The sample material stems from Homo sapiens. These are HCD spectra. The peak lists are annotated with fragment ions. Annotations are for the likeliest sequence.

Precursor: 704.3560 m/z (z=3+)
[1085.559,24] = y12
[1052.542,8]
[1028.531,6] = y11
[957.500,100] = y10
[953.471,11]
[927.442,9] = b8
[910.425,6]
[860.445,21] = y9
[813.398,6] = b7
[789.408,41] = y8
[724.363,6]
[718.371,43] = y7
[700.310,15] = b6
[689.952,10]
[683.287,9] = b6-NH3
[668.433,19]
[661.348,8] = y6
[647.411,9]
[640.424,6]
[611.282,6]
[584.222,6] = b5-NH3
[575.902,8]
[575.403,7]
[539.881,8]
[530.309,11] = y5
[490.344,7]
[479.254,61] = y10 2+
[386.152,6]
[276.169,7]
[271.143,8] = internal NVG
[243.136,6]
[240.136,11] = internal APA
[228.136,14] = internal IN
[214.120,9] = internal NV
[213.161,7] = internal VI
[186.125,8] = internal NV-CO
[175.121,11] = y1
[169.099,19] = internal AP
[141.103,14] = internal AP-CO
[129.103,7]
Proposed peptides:
  (+42.01)-NC(+57.02)NVAVINVGAPAAGMNAAVR (99%)
Modified residues: acetylation on the N-terminus and carbamidomethylation on C2; Mass error: +2.4 ppm; Intensity explained: 77%; Source protein: ATP-dependent 6-phosphofructokinase, platelet type (PFKP, Q01813); Position in protein: 410-430; Organism: Homo sapiens; Observed mass: 2110.046 Da